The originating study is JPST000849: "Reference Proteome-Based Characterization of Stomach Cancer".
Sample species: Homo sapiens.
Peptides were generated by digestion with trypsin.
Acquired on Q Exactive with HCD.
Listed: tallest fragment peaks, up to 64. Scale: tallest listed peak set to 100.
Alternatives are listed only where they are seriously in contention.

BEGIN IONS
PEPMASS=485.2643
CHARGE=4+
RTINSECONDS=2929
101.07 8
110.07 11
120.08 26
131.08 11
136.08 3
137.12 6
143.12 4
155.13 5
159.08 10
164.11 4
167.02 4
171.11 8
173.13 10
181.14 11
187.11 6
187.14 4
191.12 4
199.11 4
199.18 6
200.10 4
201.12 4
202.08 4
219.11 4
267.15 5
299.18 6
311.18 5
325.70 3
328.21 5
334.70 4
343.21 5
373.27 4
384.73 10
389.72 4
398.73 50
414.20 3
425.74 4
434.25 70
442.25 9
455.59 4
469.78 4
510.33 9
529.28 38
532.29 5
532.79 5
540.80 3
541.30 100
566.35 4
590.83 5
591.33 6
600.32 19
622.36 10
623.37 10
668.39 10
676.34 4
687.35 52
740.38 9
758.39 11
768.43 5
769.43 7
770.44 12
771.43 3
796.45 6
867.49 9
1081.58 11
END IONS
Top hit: R[+6.0201]PLHSAQAVDVASASNFR[+6.0201] [near certain, 99%]
Mods: a heavy SILAC label on R1 and a heavy SILAC label on R18; Molecular formula: C70[13C]12H132N28O26; Calculated mass: 1937.0270 Da; Precursor error: +0.6 ppm; Explained intensity: 79%; Backbone bonds with an ion: 14 of 17; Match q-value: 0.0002; Residues the ladder does not order: R1-L3, V9-D10
Interpreted peaks: b10++ at 541.30, b8++ at 434.25, y6 at 687.35, b7++ at 398.73, y4 at 529.28, Imm-F at 120.08, y5 at 600.32, Imm-H at 110.07, y7 at 758.39, SA-CO internal at 131.08, y1 at 181.14, b10 at 1081.58, SA internal at 159.08, b6 at 668.39, y3 at 442.25, y7-H2O at 740.38, b8 at 867.49, b4 at 510.33, AV internal at 171.11, Imm-Q at 101.07, b7 at 796.45, b5++ at 299.18, b11++ isotope at 591.33, b11++ at 590.83, y2 at 328.21, b10-NH3++ at 532.79, y2-NH3 at 311.18, b10-H2O++ at 532.29, b3 at 373.27, AQ internal at 200.10, SN internal at 202.08, y1-NH3 at 164.11, b6++ at 334.70, b8-NH3++ at 425.74, b7-H2O++ at 389.72, AV-CO internal at 143.12, QAVD internal at 414.20, b6-H2O++ at 325.70